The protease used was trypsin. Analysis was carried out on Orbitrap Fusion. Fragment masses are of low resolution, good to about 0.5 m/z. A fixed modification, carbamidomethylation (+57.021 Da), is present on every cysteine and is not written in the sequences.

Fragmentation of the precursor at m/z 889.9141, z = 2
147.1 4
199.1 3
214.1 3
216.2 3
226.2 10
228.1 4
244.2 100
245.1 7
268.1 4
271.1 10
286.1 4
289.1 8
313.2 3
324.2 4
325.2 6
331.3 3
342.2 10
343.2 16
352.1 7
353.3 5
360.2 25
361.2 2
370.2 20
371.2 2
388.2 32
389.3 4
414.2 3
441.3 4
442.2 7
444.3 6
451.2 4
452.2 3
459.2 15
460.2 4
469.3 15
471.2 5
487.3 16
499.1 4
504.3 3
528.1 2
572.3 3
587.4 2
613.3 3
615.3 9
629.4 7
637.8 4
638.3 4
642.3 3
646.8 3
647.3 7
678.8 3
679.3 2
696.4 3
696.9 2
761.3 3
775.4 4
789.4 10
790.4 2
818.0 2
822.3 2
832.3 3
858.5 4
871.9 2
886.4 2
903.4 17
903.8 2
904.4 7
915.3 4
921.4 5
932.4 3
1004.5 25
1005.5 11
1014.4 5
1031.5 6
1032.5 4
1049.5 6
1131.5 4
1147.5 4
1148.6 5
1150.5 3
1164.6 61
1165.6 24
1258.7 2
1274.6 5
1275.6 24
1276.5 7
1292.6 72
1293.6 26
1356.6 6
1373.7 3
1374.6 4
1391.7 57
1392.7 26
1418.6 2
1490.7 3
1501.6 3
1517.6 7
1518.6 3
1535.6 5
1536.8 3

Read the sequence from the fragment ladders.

Precursor m/z 889.9141, charge 2+, neutral mass 1777.814 Da.

Start at 19.018 (water plus a proton) and follow the y series from the C-terminus:
y1 147.1: +128.1 = K/Q
y2 244.2: +97.1 = P
y3 343.2: +99.0 = V
y4 444.3: +101.1 = T
y6 629.4: +185.1 = maybe A + N, or G + K/Q; order not shown
y7 789.4: +160.0 = C(+57.02)
y8 903.4: +114.0 = N
y9 1004.5: +101.1 = T
y10 1164.6: +160.1 = C(+57.02)
y11 1292.6: +128.0 = K/Q
y12 1391.7: +99.1 = V
y13 1490.7: +99.0 = V
MH+ minus the last y ion: 288.1 = maybe C(+57.02) + K/Q; order not shown

The b ions, taken from the N-terminus, build up from a proton (1.007):
b 289.1: +288.1 = maybe C(+57.02) + K/Q; order not shown
b 388.2: +99.1 = V
b 487.3: +99.1 = V
b 615.3: +128.0 = K/Q
b 775.4: +160.1 = C(+57.02)
b 1150.5: +375.1 = a stretch that the mass alone does not identify
b 1535.6: +385.1 = a stretch that the mass alone does not identify
MH+ - H2O - last b ion: 225.2 = maybe K/Q + P; order not shown

Partial sequence: [288.1]VV(K/Q)CTNC[185.1]TVP(K/Q).

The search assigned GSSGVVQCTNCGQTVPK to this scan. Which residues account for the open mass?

288.1 Da is GSSG, whose residues add up to 288.107.
185.1 Da is GQ, whose residues add up to 185.080.
Whole peptide: calculated 1777.809 Da, measured 1777.814.

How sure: confident
Marked peaks: y1 (147.1), y2 (244.2), y3 (343.2), y4 (444.3), y6 (629.4), y7 (789.4), y8 (903.4), y9 (1004.5), y10 (1164.6), y11 (1292.6), y11^2 (646.8), y12 (1391.7), y12^2 (696.4), y13 (1490.7), y15^2 (818.0), b4 (289.1), b5 (388.2), b6 (487.3), b7 (615.3), b8 (775.4), b11 (1150.5), b15 (1535.6), y2-18 (226.2), y10-17 (1147.5), y11-18 (1274.6), y11-17 (1275.6), y12-18 (1373.7), y12-17 (1374.6), b3-18 (214.1), b4-18 (271.1), b5-18 (370.2), b6-18 (469.3), b14-18 (1418.6), b15-18 (1517.6), a5 (360.2), a6 (459.2), a7 (587.4), b5-18+i (371.2), b5+i (389.3), y7+i (790.4), y9+i (1005.5), y10+i (1165.6), y11-17+i (1276.5), y11+i (1293.6), y12+i (1392.7), b15+i (1536.8)